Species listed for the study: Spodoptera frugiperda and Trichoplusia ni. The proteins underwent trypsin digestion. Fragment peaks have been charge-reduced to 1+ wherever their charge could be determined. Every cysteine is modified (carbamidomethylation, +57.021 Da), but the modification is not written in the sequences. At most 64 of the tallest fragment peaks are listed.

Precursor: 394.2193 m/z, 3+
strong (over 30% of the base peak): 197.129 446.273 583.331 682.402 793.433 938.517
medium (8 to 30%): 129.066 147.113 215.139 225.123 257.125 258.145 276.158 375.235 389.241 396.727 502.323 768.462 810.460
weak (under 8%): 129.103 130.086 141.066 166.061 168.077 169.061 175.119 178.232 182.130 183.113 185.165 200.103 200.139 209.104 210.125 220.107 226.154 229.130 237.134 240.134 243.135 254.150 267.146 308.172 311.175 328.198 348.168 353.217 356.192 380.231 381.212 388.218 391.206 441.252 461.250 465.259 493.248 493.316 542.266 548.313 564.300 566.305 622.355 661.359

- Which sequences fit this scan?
  ELGAQVHAVTR [99%]

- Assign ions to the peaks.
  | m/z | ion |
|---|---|
| 129.066 | int(GA) |
| 175.119 | y1 |
| 200.103 | int(AQ) |
| 209.104 | int(HA) |
| 215.139 | a2 |
| 225.123 | b2-H2O |
| 237.134 | int(VH) |
| 243.135 | b2 |
| 257.125 | int(GAQ) |
| 308.172 | int(VHA) |
| 356.192 | int(GAQV) |
| 375.235 | y3 |
| 388.218 | precursor-H2O+++ |
| 396.727 | y7-H2O++ |
| 441.252 | y8++ |
| 446.273 | y4 |
| 461.250 | y9-NH3++ |
| 566.305 | y5-NH3 |
| 583.331 | y5 |
| 682.402 | y6 |
| 793.433 | y7-NH3 |
| 810.460 | y7 |
| 938.517 | y9 |